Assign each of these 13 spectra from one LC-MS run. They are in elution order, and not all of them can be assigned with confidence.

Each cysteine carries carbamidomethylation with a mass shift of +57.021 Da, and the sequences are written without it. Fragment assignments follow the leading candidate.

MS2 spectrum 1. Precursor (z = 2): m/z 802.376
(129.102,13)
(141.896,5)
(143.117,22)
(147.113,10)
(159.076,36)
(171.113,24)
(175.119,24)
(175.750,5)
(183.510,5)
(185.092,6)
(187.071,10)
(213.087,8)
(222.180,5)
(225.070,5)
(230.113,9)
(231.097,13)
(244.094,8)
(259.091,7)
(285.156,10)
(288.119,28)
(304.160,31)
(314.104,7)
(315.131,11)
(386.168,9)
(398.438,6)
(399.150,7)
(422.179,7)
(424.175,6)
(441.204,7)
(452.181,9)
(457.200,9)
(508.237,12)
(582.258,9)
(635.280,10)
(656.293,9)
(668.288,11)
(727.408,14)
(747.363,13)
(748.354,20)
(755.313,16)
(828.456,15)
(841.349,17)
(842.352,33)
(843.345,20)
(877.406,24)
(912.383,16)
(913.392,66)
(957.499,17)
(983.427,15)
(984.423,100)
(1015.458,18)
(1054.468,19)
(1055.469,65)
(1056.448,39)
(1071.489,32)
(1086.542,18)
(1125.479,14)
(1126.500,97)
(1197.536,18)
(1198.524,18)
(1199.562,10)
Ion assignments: 159.076: b2, 288.119: b3, 1086.542: y10, 957.499: y9, 828.456: y8, 727.408: y7, 129.102: y1-H2O, 147.113: y1, 399.150: b4-H2O
Top candidate: TGEETEETSASHVVK [very likely, 90%]
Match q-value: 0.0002

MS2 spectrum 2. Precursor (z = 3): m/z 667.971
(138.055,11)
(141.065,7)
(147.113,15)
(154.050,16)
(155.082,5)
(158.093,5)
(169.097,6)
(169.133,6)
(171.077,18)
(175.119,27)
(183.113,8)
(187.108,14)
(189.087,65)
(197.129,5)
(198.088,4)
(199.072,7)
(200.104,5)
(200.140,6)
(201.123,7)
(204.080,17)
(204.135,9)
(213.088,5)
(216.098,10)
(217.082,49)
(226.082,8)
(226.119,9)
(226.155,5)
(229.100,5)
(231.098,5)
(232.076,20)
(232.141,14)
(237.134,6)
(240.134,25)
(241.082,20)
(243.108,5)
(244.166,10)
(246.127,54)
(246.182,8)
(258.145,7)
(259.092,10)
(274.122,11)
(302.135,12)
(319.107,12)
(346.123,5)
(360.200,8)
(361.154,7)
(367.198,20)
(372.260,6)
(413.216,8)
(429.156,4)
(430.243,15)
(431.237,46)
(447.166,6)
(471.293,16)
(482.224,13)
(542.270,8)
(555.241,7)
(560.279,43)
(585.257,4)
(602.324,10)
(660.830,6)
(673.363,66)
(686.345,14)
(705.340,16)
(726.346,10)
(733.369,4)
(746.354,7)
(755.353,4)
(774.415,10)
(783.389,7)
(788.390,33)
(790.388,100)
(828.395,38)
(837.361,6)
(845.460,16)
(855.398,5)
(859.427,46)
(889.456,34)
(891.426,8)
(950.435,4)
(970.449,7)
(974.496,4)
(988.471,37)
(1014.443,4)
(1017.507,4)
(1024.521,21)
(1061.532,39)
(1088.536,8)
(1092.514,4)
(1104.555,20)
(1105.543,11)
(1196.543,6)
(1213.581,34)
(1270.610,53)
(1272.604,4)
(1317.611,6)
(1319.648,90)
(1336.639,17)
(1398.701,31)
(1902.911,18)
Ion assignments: 673.363: y6, 189.087: a2, 1270.610: y12, 217.082: b2, 859.427: y8, 431.237: y4, 560.279: y5, 988.471: y9, 1213.581: y11, 788.390: y7, 1398.701: y13, 175.119: y1, 232.141: y2, 542.270: y5-H2O, 360.200: y3, 199.072: b2-H2O, 158.093: y1-NH3, 346.123: b3, 1014.443: b9
Top candidate: SEEEEKGPQEADLEAQGR [near certain, 99%]
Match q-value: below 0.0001

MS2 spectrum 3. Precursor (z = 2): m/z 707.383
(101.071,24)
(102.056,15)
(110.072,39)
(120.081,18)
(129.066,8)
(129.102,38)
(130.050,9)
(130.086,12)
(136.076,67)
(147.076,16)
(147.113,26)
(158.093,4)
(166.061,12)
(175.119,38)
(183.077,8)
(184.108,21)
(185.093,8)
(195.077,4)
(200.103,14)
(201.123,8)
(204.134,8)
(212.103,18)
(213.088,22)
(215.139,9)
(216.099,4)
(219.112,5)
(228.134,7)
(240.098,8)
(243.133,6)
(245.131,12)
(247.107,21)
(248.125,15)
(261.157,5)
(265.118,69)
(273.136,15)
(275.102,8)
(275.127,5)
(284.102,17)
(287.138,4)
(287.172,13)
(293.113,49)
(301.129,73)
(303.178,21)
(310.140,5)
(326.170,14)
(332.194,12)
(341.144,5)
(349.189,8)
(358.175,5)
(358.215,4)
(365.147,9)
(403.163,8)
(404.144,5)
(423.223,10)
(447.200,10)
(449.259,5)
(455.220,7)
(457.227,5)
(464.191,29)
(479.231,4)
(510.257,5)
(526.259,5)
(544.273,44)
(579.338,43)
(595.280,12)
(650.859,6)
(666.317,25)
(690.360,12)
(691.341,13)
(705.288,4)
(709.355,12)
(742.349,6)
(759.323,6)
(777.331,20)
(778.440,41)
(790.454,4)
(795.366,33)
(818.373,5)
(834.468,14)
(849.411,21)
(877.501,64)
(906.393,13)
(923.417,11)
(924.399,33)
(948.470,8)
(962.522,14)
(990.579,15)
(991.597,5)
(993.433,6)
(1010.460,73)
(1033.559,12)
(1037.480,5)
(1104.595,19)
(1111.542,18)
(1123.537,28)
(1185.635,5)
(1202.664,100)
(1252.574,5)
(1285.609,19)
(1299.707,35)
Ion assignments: 1202.664: y11, 877.501: y8, 579.338: y5, 778.440: y7, 110.072: immonium H, 175.119: y1, 1299.707: y12, 101.071: immonium Q, 184.108: a2, 212.103: b2, 990.579: y9, 326.170: int. PDI, 690.360: y6-NH3, 423.223: int. PPDI, 1185.635: y11-NH3, 310.140: int. PPD, 158.093: y1-NH3, 195.077: b2-NH3
Top candidate: NPPDIVAQPGHIR [near certain, 99%]
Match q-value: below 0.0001

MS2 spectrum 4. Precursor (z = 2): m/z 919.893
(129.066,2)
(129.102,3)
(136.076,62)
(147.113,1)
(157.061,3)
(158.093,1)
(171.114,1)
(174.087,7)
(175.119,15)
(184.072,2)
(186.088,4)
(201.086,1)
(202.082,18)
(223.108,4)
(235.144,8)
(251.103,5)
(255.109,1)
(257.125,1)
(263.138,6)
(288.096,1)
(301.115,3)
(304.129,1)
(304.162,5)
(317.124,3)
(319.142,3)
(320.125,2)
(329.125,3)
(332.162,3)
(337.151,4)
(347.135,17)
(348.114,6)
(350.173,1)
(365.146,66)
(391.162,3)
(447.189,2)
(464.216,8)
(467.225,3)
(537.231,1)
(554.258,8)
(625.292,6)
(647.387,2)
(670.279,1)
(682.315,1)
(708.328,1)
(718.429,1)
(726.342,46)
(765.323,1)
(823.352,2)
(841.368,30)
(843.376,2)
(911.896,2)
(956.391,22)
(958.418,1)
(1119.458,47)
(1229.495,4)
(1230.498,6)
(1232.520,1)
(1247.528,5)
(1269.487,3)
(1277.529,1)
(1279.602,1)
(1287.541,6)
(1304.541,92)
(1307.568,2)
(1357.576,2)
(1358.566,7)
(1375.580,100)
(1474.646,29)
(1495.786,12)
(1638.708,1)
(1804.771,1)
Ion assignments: 1375.580: y12, 1304.541: y11, 365.146: b3, 136.076: immonium Y, 1119.458: y9, 726.342: y6, 841.368: y7, 1474.646: y13, 956.391: y8, 202.082: b2, 347.135: b3-H2O, 175.119: y1, 235.144: int. YV-CO, 464.216: b4, 554.258: y4, 174.087: a2, 625.292: y5, 263.138: int. YV, 1230.498: y10-NH3, 1247.528: y10, 251.103: int. SY, 304.162: y2, 223.108: int. SY-CO, 186.088: int. GQ, 337.151: a3, 467.225: y3, 332.162: int. SYV-H2O, 129.066: int. AG, 1357.576: y12-H2O, 823.352: y7-H2O, 447.189: b4-NH3, 184.072: b2-H2O, 158.093: y1-NH3, 257.125: int. AGQ, 350.173: int. SYV, 537.231: y4-NH3, 708.328: y6-H2O, 171.114: int. VA
Top candidate: NSYVAGQYDDTASYER [near certain, 99%]
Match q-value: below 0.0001

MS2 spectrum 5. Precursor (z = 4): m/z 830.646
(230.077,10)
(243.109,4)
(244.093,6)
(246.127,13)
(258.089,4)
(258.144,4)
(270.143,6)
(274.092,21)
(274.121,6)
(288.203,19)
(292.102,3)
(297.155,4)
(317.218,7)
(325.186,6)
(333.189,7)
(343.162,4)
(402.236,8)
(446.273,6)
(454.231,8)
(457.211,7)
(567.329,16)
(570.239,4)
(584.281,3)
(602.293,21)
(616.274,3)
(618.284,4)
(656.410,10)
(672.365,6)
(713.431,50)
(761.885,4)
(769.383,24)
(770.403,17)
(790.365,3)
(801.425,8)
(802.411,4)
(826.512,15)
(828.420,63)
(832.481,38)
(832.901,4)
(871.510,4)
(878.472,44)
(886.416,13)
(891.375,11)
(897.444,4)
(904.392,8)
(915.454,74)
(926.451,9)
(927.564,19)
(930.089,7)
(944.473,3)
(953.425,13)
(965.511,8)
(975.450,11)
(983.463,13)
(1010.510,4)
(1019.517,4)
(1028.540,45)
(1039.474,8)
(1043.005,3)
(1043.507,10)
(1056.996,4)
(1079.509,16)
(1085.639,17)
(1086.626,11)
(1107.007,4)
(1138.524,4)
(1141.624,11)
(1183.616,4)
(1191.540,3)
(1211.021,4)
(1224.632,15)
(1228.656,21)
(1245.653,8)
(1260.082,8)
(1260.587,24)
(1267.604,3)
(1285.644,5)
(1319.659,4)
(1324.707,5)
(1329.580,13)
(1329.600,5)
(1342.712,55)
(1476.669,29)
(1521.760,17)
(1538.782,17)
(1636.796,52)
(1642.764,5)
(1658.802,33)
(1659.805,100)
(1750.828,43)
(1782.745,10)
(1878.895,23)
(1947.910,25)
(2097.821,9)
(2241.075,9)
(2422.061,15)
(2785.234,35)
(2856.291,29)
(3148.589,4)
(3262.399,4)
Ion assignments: 1636.796: b15, 1750.828: b16, 2785.234: b24, 2856.291: b25, 1947.910: b18-H2O, 1260.587: b22 2+ isotope, 769.383: b7, 1878.895: b17, 1521.760: b14, 1079.509: y9, 567.329: b5, 1224.632: b11, 983.463: b18 2+, 891.375: y15-NH3 2+, 2241.075: b20, 801.425: y7, 1260.082: b22 2+, 1039.474: b27 3+, 317.218: y3, 1211.021: y21-NH3 2+, 1056.996: b19 2+, 584.281: b16 3+, 1267.604: y22-NH3 2+
Top candidate: VVRPDSDLGERPAEDNQSFQYDHEAFLGK [near certain, 99%]
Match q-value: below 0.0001
Probably co-isolated: NDSPCGTTIGPILASR (2+, m/z 829.91): 230.077: b2, 333.189: y3, 446.273: y4, 656.410: y6, 713.431: y7, 826.512: y8, 927.564: y9, 1245.653: y12, 1342.712: y13

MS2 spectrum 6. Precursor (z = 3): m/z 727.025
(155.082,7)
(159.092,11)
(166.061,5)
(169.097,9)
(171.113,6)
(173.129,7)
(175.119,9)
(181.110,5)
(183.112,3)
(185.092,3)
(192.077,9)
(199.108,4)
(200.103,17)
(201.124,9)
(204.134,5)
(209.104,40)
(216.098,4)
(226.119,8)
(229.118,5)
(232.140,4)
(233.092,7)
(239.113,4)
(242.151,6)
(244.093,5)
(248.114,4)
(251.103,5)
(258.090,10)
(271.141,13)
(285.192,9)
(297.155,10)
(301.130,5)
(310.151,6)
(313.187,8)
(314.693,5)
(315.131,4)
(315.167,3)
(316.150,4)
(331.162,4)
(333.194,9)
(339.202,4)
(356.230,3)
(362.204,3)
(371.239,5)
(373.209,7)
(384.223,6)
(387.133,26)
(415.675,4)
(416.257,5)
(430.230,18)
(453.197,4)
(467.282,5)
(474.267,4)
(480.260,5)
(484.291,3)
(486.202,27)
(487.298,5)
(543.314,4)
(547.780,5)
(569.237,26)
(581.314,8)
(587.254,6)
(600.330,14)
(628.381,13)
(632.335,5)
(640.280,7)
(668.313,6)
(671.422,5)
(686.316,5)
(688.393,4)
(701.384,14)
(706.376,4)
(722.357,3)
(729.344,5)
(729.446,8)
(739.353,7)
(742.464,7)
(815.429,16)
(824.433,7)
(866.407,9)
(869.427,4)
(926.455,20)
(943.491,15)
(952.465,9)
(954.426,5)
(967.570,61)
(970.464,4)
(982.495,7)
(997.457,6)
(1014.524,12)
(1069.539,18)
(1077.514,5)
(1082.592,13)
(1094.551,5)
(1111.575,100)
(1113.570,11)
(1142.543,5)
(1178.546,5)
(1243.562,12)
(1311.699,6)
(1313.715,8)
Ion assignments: 1069.539: y11, 866.407: b7, 982.495: y10, 824.433: y8, 997.457: b8, 204.134: y2, 474.267: y5, 706.376: b6, 199.108: b2-NH3, 331.162: b3, 315.167: y3-NH3
Top candidate: KSDIYVCMISSAHNVAAQGK [very likely, 90%]
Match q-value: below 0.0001

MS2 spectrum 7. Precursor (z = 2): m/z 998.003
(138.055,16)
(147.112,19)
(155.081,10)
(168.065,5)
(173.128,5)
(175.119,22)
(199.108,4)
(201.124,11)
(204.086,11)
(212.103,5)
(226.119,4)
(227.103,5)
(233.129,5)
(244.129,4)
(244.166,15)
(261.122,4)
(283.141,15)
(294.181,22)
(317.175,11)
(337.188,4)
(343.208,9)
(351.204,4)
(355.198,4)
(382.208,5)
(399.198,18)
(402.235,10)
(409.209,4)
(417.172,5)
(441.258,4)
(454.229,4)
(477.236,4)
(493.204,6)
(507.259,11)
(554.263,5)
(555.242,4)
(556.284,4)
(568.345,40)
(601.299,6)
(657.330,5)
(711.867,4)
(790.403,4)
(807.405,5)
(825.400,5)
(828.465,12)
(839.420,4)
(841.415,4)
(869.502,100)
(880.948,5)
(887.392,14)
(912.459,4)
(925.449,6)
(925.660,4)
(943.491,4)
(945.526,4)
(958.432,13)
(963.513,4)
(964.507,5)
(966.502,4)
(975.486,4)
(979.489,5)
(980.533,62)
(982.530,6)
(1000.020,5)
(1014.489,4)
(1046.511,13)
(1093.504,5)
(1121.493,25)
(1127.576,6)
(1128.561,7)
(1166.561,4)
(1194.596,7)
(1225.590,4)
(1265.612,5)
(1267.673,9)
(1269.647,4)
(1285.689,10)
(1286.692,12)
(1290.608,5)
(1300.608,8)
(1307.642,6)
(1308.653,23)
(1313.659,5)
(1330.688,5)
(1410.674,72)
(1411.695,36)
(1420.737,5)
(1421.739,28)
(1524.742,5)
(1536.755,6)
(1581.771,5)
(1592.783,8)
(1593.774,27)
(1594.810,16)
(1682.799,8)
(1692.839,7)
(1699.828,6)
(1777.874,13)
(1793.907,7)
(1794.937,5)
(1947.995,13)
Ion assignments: 1410.674: y13, 1593.774: b16, 175.119: y1, 828.465: y7, 201.124: a2, 1313.659: y12, 657.330: y12 2+, 943.491: y8, 839.420: y16-H2O 2+, 454.229: b5-H2O, 556.284: y10-H2O 2+
Top candidate: VEAATLPPSADDTPEVLNR [very likely, 90%]
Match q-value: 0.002
Probably co-isolated: QATVGDINTERPGMLDFK (2+, m/z 996.50): 147.112: y1, 294.181: y2, 409.209: y3, 963.513: y8, 1307.642: y11, 1420.737: y12, 1592.783: y14

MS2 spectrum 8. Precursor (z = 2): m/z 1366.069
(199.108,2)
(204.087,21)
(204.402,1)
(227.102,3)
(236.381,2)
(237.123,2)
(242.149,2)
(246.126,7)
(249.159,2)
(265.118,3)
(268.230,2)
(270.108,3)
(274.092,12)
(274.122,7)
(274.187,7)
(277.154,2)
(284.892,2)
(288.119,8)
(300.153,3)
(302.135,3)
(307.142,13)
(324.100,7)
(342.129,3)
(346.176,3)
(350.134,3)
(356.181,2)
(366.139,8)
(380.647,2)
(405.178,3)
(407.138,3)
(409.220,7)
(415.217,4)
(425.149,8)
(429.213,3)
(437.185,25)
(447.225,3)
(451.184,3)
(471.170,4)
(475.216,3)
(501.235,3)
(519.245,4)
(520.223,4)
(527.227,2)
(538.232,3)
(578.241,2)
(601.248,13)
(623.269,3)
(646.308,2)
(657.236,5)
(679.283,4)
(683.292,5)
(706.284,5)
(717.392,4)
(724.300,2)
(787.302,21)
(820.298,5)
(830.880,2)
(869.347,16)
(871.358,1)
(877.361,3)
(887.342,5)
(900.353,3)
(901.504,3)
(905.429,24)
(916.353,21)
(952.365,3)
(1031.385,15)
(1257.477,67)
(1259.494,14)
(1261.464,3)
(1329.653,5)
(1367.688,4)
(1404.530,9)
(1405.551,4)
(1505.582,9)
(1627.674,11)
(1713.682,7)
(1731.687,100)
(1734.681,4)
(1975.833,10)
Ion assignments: 1731.687: y14, 1257.477: y10, 437.185: int. YCL, 787.302: y6, 916.353: y7, 869.347: b7-H2O, 1031.385: y8, 601.248: y4, 307.142: y2, 1505.582: y12, 1404.530: y11, 425.149: int. TYC, 288.119: b3, 274.122: int. CL, 324.100: int. YC, 1713.682: y14-H2O, 246.126: int. CL-CO, 706.284: b6-H2O, 657.236: int. PEDEGE, 471.170: int. PEDE, 270.108: b3-H2O, 475.216: int. PETF, 407.138: int. TYC-H2O, 227.102: int. PE, 342.129: int. PED, 538.232: int. TYCL, 265.118: int. TY, 350.134: int. GEY, 346.176: int. TFP, 451.184: b4, 249.159: int. LY-CO, 724.300: b6, 237.123: int. TY-CO, 277.154: int. LY, 199.108: int. PE-CO
Top candidate: GETYCLYLPETFPEDEGEYMCK [near certain, 99%]
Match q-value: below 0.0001

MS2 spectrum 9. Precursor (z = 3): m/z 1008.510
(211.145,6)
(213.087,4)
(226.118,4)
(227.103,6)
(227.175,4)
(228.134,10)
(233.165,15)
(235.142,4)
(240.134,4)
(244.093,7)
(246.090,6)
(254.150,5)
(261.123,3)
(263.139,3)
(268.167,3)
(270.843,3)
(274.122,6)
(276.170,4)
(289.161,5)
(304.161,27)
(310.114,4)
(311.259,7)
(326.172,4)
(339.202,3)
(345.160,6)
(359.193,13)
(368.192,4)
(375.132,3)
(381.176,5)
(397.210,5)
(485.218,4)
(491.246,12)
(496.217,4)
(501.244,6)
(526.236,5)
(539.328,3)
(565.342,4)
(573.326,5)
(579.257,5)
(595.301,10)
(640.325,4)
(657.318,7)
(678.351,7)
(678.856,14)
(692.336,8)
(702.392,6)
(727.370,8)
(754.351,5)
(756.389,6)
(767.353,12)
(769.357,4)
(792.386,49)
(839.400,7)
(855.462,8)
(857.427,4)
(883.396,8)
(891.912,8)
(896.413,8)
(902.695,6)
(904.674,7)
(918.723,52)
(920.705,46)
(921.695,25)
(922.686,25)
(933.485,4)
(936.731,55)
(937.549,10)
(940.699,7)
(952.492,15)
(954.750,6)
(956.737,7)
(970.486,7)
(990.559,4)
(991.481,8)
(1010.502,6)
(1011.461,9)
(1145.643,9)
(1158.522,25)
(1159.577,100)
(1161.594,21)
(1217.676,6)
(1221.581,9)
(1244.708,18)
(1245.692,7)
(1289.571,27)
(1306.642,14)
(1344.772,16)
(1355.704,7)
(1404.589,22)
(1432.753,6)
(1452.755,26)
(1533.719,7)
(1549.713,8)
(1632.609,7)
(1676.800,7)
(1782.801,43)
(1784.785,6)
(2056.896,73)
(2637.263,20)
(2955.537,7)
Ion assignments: 1159.577: y10, 792.386: y6, 304.161: y2, 1244.708: b11, 1306.642: y11, 1145.643: b10, 991.481: y8, 1549.713: y13, 345.160: int. VMN, 573.326: b10 2+, 227.175: b2, 640.325: int. PLDSQV, 326.172: int. PLD, 240.134: int. PAA, 368.192: int. PAAQ, 339.202: int. QPL, 375.132: int. MNE
Top candidate: LLIQHPLDSQVVMNEFPAAQPLYDER [very likely, 90%]
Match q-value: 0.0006
Probably co-isolated: FKLPPGEYIVVPSTFEPNKDGDFCIR (3+, m/z 1009.18): 276.170: b2, 595.301: y4, 767.353: y6, 1782.801: y15, 2637.263: y23

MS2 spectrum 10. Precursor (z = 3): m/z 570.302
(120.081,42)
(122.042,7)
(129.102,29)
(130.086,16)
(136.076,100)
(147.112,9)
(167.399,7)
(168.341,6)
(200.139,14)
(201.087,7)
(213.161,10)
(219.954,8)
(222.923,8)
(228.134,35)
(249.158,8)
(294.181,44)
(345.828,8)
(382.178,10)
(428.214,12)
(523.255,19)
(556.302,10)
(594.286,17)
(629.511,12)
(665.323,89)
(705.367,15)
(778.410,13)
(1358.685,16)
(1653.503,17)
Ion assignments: 136.076: immonium Y, 665.323: y7, 294.181: y2, 120.081: immonium F, 228.134: b2, 129.102: y1-H2O, 523.255: y5, 594.286: y6, 130.086: y1-NH3, 200.139: a2, 778.410: y8, 428.214: int. NLEA, 147.112: y1, 201.087: int. EA
Top candidate: LNLEAINYLAAGGDFK [very likely, 90%]
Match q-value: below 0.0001

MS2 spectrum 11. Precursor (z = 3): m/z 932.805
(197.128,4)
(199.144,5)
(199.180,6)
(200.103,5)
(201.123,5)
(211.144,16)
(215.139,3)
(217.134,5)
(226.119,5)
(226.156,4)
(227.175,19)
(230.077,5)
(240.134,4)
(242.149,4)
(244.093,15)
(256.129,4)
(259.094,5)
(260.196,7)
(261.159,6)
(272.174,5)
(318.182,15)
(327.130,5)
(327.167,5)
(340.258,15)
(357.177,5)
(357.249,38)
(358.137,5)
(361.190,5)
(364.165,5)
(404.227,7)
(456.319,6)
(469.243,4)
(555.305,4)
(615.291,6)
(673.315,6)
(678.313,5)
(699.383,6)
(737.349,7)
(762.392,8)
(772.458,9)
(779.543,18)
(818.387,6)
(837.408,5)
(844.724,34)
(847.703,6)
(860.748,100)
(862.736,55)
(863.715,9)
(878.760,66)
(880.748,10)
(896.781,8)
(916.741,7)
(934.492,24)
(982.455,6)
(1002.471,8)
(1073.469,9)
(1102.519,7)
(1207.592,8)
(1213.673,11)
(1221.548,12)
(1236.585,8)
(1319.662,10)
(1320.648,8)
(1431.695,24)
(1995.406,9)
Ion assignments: 227.175: b2, 340.258: b3, 1221.548: y10, 1073.469: y18 2+, 199.180: a2, 364.165: y3
Top candidate: LILITPPPLCEAAWAQECLQQGCK [toss-up, 60%]

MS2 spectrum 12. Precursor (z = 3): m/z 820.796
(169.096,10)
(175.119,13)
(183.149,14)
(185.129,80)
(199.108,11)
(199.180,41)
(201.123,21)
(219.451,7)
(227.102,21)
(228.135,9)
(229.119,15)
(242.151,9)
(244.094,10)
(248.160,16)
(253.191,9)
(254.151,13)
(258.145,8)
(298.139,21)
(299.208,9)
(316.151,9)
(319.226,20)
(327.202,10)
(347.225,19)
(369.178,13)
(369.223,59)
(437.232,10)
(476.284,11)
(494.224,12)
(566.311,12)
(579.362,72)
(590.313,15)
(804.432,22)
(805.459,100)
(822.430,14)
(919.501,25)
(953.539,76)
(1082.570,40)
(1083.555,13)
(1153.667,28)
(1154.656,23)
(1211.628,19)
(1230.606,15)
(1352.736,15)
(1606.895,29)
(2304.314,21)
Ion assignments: 185.129: b2, 953.539: y8, 1606.895: y15, 1153.667: y10, 298.139: int. LDS-H2O, 347.225: y3, 248.160: y2, 590.313: y5, 316.151: int. LDS
Top candidate: ALLDSLQLGPDALTVHLLNEVTK [very likely, 90%]
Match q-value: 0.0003
Probably co-isolated: ILGGVISAISEAAAQYNPEPLPPR (3+, m/z 821.78): 175.119: y1, 369.223: y3, 579.362: y5, 805.459: y7, 919.501: y8

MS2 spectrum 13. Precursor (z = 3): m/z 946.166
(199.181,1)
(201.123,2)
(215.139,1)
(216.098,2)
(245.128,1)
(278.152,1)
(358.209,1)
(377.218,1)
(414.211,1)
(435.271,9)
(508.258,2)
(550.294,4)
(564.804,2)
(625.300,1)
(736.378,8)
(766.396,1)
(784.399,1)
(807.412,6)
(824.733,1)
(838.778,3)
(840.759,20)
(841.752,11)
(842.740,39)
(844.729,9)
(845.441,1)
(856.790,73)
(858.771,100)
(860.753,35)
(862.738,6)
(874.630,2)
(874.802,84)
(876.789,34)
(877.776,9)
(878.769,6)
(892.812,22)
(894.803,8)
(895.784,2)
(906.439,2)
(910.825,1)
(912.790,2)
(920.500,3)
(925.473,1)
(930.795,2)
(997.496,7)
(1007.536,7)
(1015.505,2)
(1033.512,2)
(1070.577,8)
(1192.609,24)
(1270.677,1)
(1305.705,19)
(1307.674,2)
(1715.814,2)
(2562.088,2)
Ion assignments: 1192.609: y10, 1305.705: y11, 435.271: y3, 736.378: y5, 1007.536: y8, 807.412: y6, 550.294: y4, 920.500: y7, 1033.512: b10, 1015.505: b10-H2O, 508.258: b10-H2O 2+, 564.804: b11-H2O 2+, 766.396: b15 2+, 845.441: b8, 414.211: b8-H2O 2+
Top candidate: KQDATSTITSIASNIIGQSLAWDFIR [very likely, 90%]
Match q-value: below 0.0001

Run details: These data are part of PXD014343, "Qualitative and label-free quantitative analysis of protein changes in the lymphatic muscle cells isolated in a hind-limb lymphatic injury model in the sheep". Taxon: Ovis aries. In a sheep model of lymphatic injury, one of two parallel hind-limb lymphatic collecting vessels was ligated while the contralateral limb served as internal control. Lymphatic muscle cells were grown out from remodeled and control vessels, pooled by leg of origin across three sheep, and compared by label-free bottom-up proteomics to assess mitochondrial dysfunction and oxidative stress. Conditions of this sample: material: primary lymphatic muscle cells (cultured); medium: DMEM high glucose with 10% fetal bovine serum; pooling: cells pooled from three sheep by leg of origin. Cleaved with trypsin. The data come from Q Exactive.